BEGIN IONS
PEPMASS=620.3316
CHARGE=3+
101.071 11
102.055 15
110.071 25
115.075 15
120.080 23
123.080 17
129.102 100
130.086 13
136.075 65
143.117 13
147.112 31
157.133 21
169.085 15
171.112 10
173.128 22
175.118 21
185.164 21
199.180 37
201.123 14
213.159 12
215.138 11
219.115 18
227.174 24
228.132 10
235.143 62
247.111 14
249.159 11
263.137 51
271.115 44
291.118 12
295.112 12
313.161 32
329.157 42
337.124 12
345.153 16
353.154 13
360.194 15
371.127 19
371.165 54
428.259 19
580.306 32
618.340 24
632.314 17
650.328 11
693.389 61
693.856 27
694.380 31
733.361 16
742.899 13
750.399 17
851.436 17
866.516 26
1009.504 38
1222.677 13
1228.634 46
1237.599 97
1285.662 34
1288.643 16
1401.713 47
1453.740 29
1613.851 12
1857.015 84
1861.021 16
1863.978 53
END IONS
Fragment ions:
175.12	y1 +R
1228.63	y11
1285.66	y12 +G
693.86	y13++ +T
247.11	b2 +M[Oxidation]V
360.19	b3 +I
750.40	b14++
219.12	a2
101.07	imm Q
102.06	imm E
120.08	imm F
Leading candidate: M[Oxidation]VIITGPPEAQFKAQGR
Certainty: good
Chemical formula: C82H135N23O24S; Calculated monoisotopic mass: 1857.9771 Da; Error: -2.2 ppm; Explained intensity: 14%; Residues whose order the peaks leave open: M1-V2, P7-A14, Q15-G16

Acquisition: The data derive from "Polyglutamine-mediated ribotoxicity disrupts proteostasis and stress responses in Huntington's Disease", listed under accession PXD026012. Species listed for the study: Homo sapiens and Mus musculus. Conditions of this sample: method: HCD, Orbitrap MS/MS peak list (MaxQuant). For digestion, trypsin was used. The software merged each recognised isotope cluster into one peak at charge 1.